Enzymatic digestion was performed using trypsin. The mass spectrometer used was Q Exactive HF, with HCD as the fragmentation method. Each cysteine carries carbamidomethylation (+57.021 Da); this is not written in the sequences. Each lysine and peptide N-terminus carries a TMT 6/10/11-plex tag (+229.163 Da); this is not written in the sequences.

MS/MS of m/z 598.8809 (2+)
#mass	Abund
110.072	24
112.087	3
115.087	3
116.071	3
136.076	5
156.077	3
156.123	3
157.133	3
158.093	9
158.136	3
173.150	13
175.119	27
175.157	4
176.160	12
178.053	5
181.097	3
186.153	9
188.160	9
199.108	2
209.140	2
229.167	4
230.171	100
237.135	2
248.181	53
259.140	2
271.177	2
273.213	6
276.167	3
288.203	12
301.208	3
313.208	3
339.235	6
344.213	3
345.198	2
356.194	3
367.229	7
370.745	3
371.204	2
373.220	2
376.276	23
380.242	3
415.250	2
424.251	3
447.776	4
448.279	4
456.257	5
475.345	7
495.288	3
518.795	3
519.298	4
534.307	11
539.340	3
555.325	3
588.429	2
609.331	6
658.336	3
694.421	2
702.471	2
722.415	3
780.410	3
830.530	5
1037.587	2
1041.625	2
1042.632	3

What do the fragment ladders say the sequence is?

The precursor, m/z 598.8809 with charge state 2+, has neutral mass 1195.747 Da.

y ladder, read from the C-terminal end, beginning with water plus a proton (19.018):
y1 376.276: +357.258 = K(+229.16)
y2 475.345: +99.069 = V
y3 588.429: +113.084 = L/I
y4 702.471: +114.042 = N
y(n) 830.530: +128.059 = a gap (could be Q, or A + G, in either order)
The gap from the last y ion to the whole peptide (MH+) is 366.22, which corresponds to H with the terminal +229.16

b series, N-terminal residue first, counted from a proton (1.007):
b1 367.229: +366.222 = H with the terminal +229.16
b2 424.251: +57.022 = G
b3 495.288: +71.037 = A
b4 609.331: +114.043 = N
b5 722.415: +113.084 = L/I
Taking water and the last b ion from MH+ leaves 456.33 = a gap (could be K(+229.16) + V, in either order)

Match: HGANIVK, calculated mass 1195.744 Da. Caveat: nothing in these steps tells L from I.

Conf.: 99%
Ion assignments: imm. H = 110.072; intact tag = 230.171; a1 = 339.235; b1 = 367.229; y1 = 376.276; b2 = 424.251; y2 = 475.345; b3 = 495.288; y3 = 588.429; b4 = 609.331; a5 = 694.421; y4 = 702.471; b5 = 722.415; y6 = 830.530